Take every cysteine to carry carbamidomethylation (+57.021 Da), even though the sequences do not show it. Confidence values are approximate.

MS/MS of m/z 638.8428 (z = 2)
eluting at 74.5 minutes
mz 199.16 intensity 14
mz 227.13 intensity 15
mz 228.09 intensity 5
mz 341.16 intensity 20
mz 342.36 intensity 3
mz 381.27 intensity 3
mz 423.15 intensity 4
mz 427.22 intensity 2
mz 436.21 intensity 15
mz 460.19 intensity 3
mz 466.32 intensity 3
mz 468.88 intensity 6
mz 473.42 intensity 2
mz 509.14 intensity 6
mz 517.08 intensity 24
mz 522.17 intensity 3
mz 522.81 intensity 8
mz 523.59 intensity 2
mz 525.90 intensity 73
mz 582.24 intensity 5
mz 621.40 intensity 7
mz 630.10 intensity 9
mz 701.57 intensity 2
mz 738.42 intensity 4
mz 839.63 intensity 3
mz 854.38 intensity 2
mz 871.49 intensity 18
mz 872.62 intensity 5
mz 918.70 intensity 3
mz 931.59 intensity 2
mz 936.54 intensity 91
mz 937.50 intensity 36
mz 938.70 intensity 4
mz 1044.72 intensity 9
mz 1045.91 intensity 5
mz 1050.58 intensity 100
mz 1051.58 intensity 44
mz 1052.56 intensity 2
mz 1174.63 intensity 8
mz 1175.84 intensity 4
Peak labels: y3 (423.15), y8 (936.54), y8++ (468.88), y9 (1050.58), y9++ (525.90), y10++ (582.24), b2 (227.13), b3 (341.16), b8 (854.38), y9-H2O++ (517.08), a2 (199.16), precursor-H2O++ (630.10), y8 iso1 (937.50), y9 iso1 (1051.58)
Hits: {"IINPTTDVFEK": 0.99}
Mods: none
Formula: C58H93N13O19
Monoisotopic mass: 1275.6711 Da
Precursor mass error: -0.0 ppm
Bond coverage: 4 of 10
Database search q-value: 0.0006
Neutral mass: 1275.671 Da
Residues whose order the peaks leave open: P4-V8, F9-K11

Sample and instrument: Species of origin: Thermaerobacillus caldiproteolyticus. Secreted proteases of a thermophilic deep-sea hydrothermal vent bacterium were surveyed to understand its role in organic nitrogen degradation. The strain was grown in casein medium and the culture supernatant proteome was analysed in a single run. Culture supernatant after 12 h at 55°C in casein medium; proteins precipitated with TCA/acetone, denatured in guanidine-HCl, reduced, alkylated, trypsin digested, ZipTip C18 desalted; LC-MS/MS on LTQ Orbitrap Elite. The protease used was trypsin. The instrument was LTQ Orbitrap Elite, and the fragmentation method was CID. Fragments were measured at unit resolution, so match them within 0.5 m/z.